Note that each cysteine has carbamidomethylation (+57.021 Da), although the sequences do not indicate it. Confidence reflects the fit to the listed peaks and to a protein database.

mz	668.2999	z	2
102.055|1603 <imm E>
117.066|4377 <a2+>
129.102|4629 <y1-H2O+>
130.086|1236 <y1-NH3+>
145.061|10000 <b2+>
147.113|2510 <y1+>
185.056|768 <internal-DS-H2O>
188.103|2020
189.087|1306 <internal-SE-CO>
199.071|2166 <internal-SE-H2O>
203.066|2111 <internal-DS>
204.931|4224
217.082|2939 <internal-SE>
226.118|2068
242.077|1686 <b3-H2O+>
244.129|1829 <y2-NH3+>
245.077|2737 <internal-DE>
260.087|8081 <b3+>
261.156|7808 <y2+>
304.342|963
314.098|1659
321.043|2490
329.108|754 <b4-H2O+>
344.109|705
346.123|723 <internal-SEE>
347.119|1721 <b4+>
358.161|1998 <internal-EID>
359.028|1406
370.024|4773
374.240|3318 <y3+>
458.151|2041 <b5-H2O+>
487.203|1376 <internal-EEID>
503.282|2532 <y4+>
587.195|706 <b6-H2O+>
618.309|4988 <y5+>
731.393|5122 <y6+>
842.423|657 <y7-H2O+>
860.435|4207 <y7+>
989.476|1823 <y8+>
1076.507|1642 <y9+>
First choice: SGDSEEIDEINK, 99%
Elemental formula: C53H86N14O26; Calculated monoisotopic mass: 1334.5838 Da; Bonds covered: 10 of 11; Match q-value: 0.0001; Neutral mass: 1334.585 Da; Order not fixed by the main ion series: S1-G2

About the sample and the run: The protease here was trypsin. Spectra from Q Exactive.